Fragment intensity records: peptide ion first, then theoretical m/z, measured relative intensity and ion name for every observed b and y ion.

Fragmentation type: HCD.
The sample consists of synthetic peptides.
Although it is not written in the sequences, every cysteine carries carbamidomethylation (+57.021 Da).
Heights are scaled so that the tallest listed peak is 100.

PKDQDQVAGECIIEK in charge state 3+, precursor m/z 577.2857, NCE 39
147.113[56][y1] 226.155[32][b2] 276.155[49][y2] 292.637[23][b5^2+] 341.182[36][b3] 356.667[8][b6^2+] 389.239[80][y3] 469.241[47][b4]
502.324[36][y4] 584.267[49][b5] 662.354[54][y5] 712.326[71][b6] 791.397[11][y6] 811.394[19][b7] 848.418[100][y7] 919.455[75][y8]

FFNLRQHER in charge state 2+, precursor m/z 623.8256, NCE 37
175.119[100][y1] 295.144[23][b2] 304.162[9][y2] 409.187[18][b3] 441.220[9][y3] 569.279[24][y4] 678.372[14][b5] 806.431[10][b6]
943.490[14][b7] 1072.532[12][b8]

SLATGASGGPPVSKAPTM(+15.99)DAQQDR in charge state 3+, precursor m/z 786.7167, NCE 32
175.119[35][y1] 201.123[97][b2] 272.160[36][b3] 309.154[6][y5^2+] 373.208[12][b4] 539.235[22][y9^2+] 617.300[28][y5] 732.327[10][y6]
780.378[21][y14^2+] 828.904[100][y15^2+] 857.415[33][y16^2+] 879.362[9][y7] 885.926[52][y17^2+] 929.442[68][y18^2+] 964.960[25][y19^2+] 993.471[56][y20^2+]
1043.995[33][y21^2+] 1077.463[60][y9] 1079.513[21][y22^2+] 1148.500[34][y10] 1363.627[15][y12]

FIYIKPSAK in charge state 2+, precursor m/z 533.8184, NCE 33
147.113[80][y1] 261.160[62][b2] 305.182[7][y3] 402.235[78][y4] 403.742[70][y7^2+] 424.223[24][b3] 460.284[22][y8^2+] 530.330[35][y5]
643.414[32][y6] 806.477[100][y7]

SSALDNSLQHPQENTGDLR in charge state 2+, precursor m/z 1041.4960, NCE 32
175.119[7][y1] 246.108[5][b3] 288.203[61][y2] 359.193[2][b4] 403.230[1][y3] 460.251[3][y4] 474.219[4][b5] 515.252[2][y9^2+]
561.299[3][y5] 583.781[3][y10^2+] 588.262[2][b6] 647.810[1][y11^2+] 704.352[3][y12^2+] 747.868[4][y13^2+] 788.378[4][b8] 804.385[6][y7]
804.890[22][y14^2+] 862.403[6][y15^2+] 916.437[6][b9] 918.945[4][y16^2+] 932.443[4][y8] 954.464[6][y17^2+] 997.980[1][y18^2+] 1029.496[100][y9]
1053.496[28][b10] 1150.549[1][b11] 1166.555[33][y10] 1278.607[4][b12] 1294.613[10][y11] 1407.650[7][b13] 1407.698[7][y12] 1494.729[2][y13]
1794.789[3][b17]

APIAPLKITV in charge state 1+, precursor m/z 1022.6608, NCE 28
169.097[3][b2] 282.181[21][b3] 353.218[21][b4] 450.271[6][b5] 460.313[13][y4] 563.355[22][b6] 670.450[74][y6] 691.450[51][b7]
741.487[32][y7] 804.534[100][b8] 905.582[35][b9] 951.624[5][y9]

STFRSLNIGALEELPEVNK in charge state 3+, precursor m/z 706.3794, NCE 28
147.113[5][y1] 189.087[3][b2] 261.156[21][y2] 293.663[7][y5^2+] 350.205[1][y6^2+] 360.224[10][y3] 403.711[4][b7^2+] 460.253[5][b8^2+]
479.248[2][y8^2+] 488.764[21][b9^2+] 489.267[13][y4] 492.257[2][b4] 524.283[33][b10^2+] 535.790[5][y9^2+] 571.309[1][y10^2+] 580.825[10][b11^2+]
586.320[100][y5] 645.346[12][b12^2+] 692.373[8][b6] 699.404[33][y6] 709.867[10][b13^2+] 766.409[1][b14^2+] 806.416[25][b7] 828.446[41][y7]
891.491[3][y16^2+] 919.500[19][b8] 957.489[49][y8] 976.521[15][b9] 1047.558[58][b10] 1070.573[14][y9] 1141.610[5][y10] 1160.642[13][b11]
1198.631[8][y11] 1289.685[3][b12] 1418.727[5][b13] 1531.812[3][b14]

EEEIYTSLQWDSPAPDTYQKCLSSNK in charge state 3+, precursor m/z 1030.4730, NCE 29
147.113[11][y1] 259.092[50][b2] 348.188[13][y3] 388.135[100][b3] 435.220[34][y4] 501.219[25][b4] 708.334[15][y6] 720.843[27][y12^2+]
804.888[29][y14^2+] 836.429[21][y7] 848.404[39][y15^2+] 905.917[18][y16^2+] 964.488[19][y8] 965.446[18][b8] 998.957[61][y17^2+] 1062.986[22][y18^2+]
1119.528[15][y19^2+] 1163.044[22][y20^2+] 1213.568[45][y21^2+] 1295.100[31][y22^2+] 1440.679[36][y12] 1608.769[22][y14]